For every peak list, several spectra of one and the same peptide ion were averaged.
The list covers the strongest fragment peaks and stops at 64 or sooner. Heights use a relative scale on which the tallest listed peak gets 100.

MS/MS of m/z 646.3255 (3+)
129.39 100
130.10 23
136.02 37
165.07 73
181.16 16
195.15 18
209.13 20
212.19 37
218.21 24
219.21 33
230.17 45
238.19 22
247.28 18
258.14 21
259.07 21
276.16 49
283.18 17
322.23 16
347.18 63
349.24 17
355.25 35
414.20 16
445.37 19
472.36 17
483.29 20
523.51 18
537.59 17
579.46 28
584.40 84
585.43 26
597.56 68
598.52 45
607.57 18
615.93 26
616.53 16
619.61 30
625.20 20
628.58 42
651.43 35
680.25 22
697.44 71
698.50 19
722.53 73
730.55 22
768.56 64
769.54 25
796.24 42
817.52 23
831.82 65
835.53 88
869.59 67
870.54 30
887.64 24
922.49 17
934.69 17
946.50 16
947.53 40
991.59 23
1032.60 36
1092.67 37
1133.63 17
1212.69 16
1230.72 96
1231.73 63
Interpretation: M[+15.9949]QAMTKPTYTAITQHAK (firm)
PTMs: oxidation on M1 | Calculated monoisotopic mass: 1935.9547 Da | Share of listed intensity explained: 50% | Order taken from the database: A16-K17
Fragment ions:
130.10	y1-NH3
136.02	Y immonium
218.21	y2
258.14	b2-H2O
259.07	b2-NH3
276.16	b2
347.18	b3
349.24	y6++
355.25	y3
483.29	y4
584.40	y5
597.56	y16+++
615.93	y11++
680.25	y12++
697.44	y6
698.50	y6 13C
730.55	y13++
768.56	y7
769.54	y7 13C
796.24	y14++
831.82	y15++
869.59	y8
870.54	y8 13C
1032.60	y9
1133.63	y10
1230.72	y11
1231.73	y11 13C

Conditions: The sample analysed here came from Zea mays. Tandem mass spectra were obtained by HCD. Fragment m/z values are accurate only to about 0.5.